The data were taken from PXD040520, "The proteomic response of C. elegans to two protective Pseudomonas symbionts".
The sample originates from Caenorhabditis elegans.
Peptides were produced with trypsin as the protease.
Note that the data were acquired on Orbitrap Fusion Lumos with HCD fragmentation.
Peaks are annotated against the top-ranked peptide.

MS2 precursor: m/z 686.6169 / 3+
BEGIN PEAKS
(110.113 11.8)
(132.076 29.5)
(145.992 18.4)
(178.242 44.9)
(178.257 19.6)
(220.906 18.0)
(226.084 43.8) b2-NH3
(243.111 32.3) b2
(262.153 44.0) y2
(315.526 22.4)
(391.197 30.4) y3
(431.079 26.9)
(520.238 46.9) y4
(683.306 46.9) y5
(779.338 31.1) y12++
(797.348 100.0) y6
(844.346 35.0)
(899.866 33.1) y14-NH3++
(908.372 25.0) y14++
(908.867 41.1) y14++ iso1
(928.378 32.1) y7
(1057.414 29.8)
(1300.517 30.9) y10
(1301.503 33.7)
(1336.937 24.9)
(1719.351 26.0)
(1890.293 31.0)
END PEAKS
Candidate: NQEEEKDQEMNYEESR
Estimated confidence: 99%
Other contenders: none in contention
PTMs: none
Elemental formula: C81H124N24O37S
Calculated monoisotopic mass: 2056.8280 Da
Mass error: +0.4 ppm
Explained intensity: 59%
Bonds covered: 9 of 15
Protein match: Vitellogenin-6 (vit-6, P18948)
Residues: 1533-1548
Organism: Caenorhabditis elegans